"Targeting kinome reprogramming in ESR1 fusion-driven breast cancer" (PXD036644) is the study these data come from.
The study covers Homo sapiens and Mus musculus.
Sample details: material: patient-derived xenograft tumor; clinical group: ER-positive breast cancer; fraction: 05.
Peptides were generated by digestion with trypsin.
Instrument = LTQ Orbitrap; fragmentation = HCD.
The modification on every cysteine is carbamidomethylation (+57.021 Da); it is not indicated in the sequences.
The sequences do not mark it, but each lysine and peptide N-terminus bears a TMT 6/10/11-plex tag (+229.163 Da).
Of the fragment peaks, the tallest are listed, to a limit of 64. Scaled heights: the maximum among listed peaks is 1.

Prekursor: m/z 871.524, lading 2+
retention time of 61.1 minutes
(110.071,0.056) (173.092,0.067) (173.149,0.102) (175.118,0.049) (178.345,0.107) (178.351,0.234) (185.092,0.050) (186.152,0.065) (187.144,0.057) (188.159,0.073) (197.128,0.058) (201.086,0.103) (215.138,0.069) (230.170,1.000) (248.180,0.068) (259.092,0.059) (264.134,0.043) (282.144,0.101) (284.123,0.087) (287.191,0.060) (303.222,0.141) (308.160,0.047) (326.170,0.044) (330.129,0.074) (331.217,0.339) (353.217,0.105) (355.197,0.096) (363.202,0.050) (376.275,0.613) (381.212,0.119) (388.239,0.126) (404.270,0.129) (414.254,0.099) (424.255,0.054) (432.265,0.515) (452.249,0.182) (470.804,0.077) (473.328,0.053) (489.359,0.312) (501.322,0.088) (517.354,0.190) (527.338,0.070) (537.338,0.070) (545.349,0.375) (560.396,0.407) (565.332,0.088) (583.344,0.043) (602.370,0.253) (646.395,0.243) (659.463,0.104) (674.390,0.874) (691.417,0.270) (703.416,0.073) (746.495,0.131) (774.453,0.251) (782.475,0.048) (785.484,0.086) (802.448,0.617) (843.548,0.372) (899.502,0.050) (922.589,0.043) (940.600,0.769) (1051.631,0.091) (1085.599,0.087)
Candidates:
1. TTLEQPPSVALK (99%)
Formula: C73[13C]8H138N16[15N]2O23
Theoretical neutral mass: 1741.0391 Da
From protein: Nuclear factor of activated T-cells, cytoplasmic 1 (NFATC1, O95644)
Residues whose order the peaks leave open: none
Annotated peaks: 185.092 -> internal PS; 187.144 -> internal TL-CO; 197.128 -> internal TL-H2O; 215.138 -> internal TL; 230.170 -> tag ion; 264.134 -> internal PPS-H2O; 282.144 -> internal PPS; 303.222 -> a1; 331.217 -> b1; 355.197 -> internal PSVA; 376.275 -> y1; 381.212 -> internal PPSV; 404.270 -> a2; 414.254 -> b2-H2O; 432.265 -> b2; 452.249 -> internal PPSVA; 470.804 -> y7 2+; 489.359 -> y2; 517.354 -> a3; 527.338 -> b3-H2O; 545.349 -> b3; 560.396 -> y3; 565.332 -> internal PPSVAL; 646.395 -> a4; 659.463 -> y4; 674.390 -> b4; 746.495 -> y5; 774.453 -> a5; 802.448 -> b5; 843.548 -> y6; 899.502 -> b6; 922.589 -> y7-H2O; 940.600 -> y7; 1051.631 -> y8-NH3